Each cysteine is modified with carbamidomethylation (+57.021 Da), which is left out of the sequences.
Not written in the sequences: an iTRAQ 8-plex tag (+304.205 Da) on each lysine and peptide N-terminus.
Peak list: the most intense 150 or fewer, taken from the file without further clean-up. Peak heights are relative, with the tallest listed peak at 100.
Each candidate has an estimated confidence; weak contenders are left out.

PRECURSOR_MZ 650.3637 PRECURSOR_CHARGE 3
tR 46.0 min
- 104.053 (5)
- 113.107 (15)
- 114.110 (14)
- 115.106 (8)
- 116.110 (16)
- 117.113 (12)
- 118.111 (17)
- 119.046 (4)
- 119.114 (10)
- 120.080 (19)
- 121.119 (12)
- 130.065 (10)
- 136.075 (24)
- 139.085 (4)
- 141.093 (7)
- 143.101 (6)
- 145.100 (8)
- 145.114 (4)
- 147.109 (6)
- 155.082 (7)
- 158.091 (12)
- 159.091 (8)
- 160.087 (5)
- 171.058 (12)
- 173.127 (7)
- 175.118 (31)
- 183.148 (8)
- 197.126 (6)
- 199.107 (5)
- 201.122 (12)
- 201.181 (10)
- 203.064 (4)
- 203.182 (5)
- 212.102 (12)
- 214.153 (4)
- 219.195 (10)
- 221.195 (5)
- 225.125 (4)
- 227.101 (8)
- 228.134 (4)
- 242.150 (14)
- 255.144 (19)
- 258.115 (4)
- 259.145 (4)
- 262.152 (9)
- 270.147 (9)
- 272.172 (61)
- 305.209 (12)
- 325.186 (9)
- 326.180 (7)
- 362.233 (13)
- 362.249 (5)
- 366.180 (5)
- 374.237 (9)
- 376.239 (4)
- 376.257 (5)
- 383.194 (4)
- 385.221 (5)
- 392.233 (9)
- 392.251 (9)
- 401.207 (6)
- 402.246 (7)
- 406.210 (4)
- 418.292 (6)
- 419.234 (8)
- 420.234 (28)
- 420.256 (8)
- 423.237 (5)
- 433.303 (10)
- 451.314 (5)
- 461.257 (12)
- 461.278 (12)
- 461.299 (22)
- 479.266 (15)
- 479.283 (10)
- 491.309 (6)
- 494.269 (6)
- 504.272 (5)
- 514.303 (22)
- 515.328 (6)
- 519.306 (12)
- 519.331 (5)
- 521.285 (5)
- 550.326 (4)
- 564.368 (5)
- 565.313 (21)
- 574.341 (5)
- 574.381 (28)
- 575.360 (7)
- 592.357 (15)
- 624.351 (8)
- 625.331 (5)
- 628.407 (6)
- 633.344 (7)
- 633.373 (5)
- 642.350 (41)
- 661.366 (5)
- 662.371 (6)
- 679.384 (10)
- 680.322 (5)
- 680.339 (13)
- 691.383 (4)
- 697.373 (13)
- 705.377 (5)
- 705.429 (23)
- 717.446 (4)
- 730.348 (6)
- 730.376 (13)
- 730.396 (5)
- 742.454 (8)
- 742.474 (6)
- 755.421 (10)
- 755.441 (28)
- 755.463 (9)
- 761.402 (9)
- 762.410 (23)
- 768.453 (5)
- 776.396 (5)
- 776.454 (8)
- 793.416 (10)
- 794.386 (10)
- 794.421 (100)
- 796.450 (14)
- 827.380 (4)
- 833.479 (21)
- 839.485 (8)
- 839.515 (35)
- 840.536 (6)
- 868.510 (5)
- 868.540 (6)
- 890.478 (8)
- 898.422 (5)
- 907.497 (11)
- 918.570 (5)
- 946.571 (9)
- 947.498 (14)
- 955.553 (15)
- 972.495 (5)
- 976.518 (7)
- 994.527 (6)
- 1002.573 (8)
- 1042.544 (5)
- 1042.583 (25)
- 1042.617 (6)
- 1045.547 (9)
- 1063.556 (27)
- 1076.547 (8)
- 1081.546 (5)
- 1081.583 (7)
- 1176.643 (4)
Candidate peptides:
  SSLSDISSLLQIEPR, 0.99
Matched intensity: 40%
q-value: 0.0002
Species: Mus musculus
Neutral mass: 1948.069 Da
Peak labels: 794.421 (b5), 272.172 (y2), 642.350 (y5), 175.118 (y1), 755.441 (y6), 1063.556 (b8-H2O), 1042.583 (y9), 514.303 (y4), 255.144 (y2-NH3), 118.111 (tag reporter), 116.110 (tag reporter), 592.357 (b3), 955.553 (y8), 113.107 (tag reporter), 114.110 (tag reporter), 305.209 (tag ion), 117.113 (tag reporter), 461.257 (b2-H2O), 121.119 (tag reporter), 158.091 (y1-NH3), 907.497 (b6), 479.283 (b2), 679.384 (b4), 119.114 (tag reporter), 392.251 (b1), 624.351 (y5-H2O), 115.106 (tag reporter), 1081.583 (b8), 976.518 (b7-H2O), 994.527 (b7), 401.207 (y3), 776.396 (b5-H2O), 564.368 (a3), 868.510 (y7), 625.331 (y5-NH3), 661.366 (b4-H2O), 574.341 (b3-H2O), 383.194 (y3-H2O), 1176.643 (b9-H2O)

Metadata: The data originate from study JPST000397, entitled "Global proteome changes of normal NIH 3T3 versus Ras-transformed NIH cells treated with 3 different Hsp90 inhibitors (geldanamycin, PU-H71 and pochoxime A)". Source organism: Mus musculus. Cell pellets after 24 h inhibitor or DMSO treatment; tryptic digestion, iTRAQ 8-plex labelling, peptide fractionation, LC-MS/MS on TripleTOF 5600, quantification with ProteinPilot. Recorded for this sample: material: cultured fibroblast cells; time: 24 h treatment; medium: DMEM with 10% fetal bovine serum; mixed in run: normal NIH-3T3 and Ras-transformed NIH-3T3 cells treated with vehicle (DMSO), geldanamycin, PU-H71 or pochoxime A. Digestion was done with trypsin. What were the spectra measured on? TripleTOF 5600.